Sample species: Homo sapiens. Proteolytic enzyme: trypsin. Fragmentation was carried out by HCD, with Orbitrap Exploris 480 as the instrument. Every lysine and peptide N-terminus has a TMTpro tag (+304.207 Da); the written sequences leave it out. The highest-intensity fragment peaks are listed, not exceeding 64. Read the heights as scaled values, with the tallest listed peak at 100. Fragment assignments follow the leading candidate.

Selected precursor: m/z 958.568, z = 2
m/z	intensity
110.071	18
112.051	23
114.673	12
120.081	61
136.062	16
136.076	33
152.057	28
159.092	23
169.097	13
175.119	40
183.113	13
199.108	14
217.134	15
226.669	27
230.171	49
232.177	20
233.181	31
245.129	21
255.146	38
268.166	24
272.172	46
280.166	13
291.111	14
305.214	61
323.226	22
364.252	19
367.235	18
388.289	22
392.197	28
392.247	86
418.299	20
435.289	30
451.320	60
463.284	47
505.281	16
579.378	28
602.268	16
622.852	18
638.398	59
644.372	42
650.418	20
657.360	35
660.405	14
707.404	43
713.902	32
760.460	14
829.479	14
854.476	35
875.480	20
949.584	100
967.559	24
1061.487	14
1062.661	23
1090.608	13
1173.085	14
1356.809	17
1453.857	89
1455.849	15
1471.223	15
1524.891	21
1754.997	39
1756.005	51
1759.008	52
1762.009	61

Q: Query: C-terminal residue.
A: R, arginine.

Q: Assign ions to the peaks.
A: 175.119 y1 +R; 272.172 y2 +P; 638.398 y6; 949.584 y9 +PTI; 1062.661 y10 +I; 1356.809 y12 +FF; 1453.857 y13 +P; 1524.891 y14 +A; 392.247 b1 +S; 463.284 b2 +A; 707.404 b4 +PF; 854.476 b5 +F; 967.559 b6 +I; 255.146 y2-NH3; 364.252 a1; 435.289 a2; 268.166 internal-IPG; 367.235 internal-PGLV; 392.197 internal-PFF; 505.281 internal-PFFI; 120.081 immonium F; 305.214 cleaved tag

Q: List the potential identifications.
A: SAPFFIPTIPGLVPR, probability 99%

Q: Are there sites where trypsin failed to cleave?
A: No.